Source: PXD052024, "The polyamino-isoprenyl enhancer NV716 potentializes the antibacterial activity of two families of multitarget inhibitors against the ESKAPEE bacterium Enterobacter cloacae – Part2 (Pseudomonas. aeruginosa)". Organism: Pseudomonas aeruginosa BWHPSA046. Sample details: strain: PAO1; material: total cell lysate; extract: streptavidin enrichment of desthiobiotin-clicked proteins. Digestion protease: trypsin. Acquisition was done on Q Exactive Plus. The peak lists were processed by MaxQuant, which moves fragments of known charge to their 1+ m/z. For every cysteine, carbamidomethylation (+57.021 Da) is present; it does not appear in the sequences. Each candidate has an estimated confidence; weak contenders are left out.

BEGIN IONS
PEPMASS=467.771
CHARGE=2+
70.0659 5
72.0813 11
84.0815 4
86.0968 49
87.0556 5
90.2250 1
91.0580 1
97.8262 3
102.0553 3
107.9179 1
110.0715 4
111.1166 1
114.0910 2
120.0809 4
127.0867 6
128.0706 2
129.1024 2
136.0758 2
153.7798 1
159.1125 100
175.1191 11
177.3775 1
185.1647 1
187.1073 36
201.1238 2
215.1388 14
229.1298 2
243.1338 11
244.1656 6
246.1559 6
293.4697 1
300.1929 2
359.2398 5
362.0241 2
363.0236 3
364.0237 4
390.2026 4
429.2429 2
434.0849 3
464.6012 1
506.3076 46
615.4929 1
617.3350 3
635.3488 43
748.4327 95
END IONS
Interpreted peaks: 175.1191 y(1) +R; 246.1559 y(2) +A; 359.2398 y(3) +L; 506.3076 y(4) +F; 635.3488 y(5) +E; 748.4327 y(6) +L; 187.1073 b(2) +SV; 300.1929 b(3) +L; 229.1298 y(2)-NH3; 617.3350 y(5)-H2O; 159.1125 a(2); 215.1388 int. LE-CO; 243.1338 int. LE; 390.2026 int. LEF; 72.0813 imm(V); 86.0968 imm(L/I); 102.0553 imm(E); 120.0809 imm(F)
Candidate peptides:
1. SVLEFLAR 99%
Molecular formula: C43H71N11O12
Theoretical neutral mass: 933.5284 Da
Order taken from the database: S1-V2